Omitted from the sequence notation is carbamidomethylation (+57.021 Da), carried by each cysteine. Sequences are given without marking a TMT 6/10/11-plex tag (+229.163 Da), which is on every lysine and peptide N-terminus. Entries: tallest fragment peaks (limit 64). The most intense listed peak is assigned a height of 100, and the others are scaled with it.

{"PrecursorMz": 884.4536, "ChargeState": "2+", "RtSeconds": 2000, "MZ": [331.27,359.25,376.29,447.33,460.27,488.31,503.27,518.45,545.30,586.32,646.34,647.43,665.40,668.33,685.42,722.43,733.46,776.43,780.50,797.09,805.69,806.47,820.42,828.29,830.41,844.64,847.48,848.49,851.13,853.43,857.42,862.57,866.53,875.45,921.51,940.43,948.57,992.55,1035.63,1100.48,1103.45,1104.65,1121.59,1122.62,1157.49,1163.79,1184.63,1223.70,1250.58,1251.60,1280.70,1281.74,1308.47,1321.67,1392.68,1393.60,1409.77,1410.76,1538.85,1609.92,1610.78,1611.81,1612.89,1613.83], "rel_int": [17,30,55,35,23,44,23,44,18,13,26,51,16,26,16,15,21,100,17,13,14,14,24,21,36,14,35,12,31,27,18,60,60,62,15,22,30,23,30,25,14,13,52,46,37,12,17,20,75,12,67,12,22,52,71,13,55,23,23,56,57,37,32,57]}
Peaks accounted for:
a1+: 331.27
b1+: 359.25
y1+: 376.29
y2+: 447.33
a2+: 460.27
b2+: 488.31
y3+ or y8++: 518.45
b3+: 545.30
b4+: 646.34
y4+: 647.43
b5+: 733.46
y5+: 776.43
b6+: 820.42
y6+: 847.48
y6+ iso1: 848.49
p-H2O++: 875.45
b7+: 921.51
y7+: 948.57
b8+: 992.55
y8+: 1035.63
b9-H2O+: 1103.45
b9+: 1121.59
y9+: 1122.62
y10+: 1223.70
b10+: 1250.58
b10+ iso1: 1251.60
y11+: 1280.70
y11+ iso1: 1281.74
b11+: 1321.67
b12+: 1392.68
b12+ iso1: 1393.60
y12+: 1409.77
y12+ iso1: 1410.76
Assignment: EEGTSSTAEEAAK 0.99
Mods: only the fixed ones
Formula: C67[13C]8H124N16[15N]2O30
Error: -0.8 ppm
Share of listed intensity explained: 59%
Cleavages seen: 12 of 12
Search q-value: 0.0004
Species: Mus musculus
Observed mass: 1766.893 Da
Residues whose order the peaks leave open: none

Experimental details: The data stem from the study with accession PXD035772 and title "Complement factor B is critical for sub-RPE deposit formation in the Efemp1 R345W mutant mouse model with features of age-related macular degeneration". Taxon: Mus musculus. Enzymatic digestion was performed using trypsin. Which instrument and fragmentation? Orbitrap Fusion Lumos and CID. Fragment masses are of low resolution, good to about 0.5 m/z.